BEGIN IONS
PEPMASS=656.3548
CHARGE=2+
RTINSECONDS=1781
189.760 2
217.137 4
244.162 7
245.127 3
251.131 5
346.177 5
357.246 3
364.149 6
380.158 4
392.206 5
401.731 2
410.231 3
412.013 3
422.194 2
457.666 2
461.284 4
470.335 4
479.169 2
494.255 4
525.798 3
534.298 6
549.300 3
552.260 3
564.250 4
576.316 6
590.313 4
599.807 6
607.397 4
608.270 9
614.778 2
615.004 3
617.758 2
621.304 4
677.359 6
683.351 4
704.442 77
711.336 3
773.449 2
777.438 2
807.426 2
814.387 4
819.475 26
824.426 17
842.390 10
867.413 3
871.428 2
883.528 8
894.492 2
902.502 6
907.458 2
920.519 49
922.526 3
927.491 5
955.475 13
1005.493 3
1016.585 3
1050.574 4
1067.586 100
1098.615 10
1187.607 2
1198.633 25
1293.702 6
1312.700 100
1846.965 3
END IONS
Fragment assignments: 244.162 y2, 357.246 y3, 470.335 y4, 607.397 y5, 704.442 y6, 819.475 y7, 920.519 y8, 1067.586 y9, 534.298 y9(2+), 1198.633 y10, 599.807 y10(2+), 245.127 b2, 392.206 b3, 608.270 b5, 842.390 b7, 955.475 b8, 401.731 y7-NH3(2+), 902.502 y8-H2O, 1050.574 y9-NH3, 217.137 a2, 814.387 a7, 364.149 internal FTD, 461.284 internal PHLL
Peptide: IMFTDPHLLPK
Estimated probability: 0.99
Other possibilities: none
Molecular formula: C62H98N14O15S | Precursor error: -8.1 ppm | Backbone bonds with an ion: 9 of 10 | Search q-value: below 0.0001 | Protein match: AMP-dependent synthetase/ligase domain-containing protein (PDIGIT_LOCUS10253, A0A9W4XQP1) | Species: Periconia digitata | Measured neutral mass: 1310.695 Da | Residues the ladder does not order: P10-K11

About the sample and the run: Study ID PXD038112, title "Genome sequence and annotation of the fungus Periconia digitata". The sample derives from Periconia digitata. Proteins were cut into peptides with trypsin. Spectra were acquired on timsTOF Pro.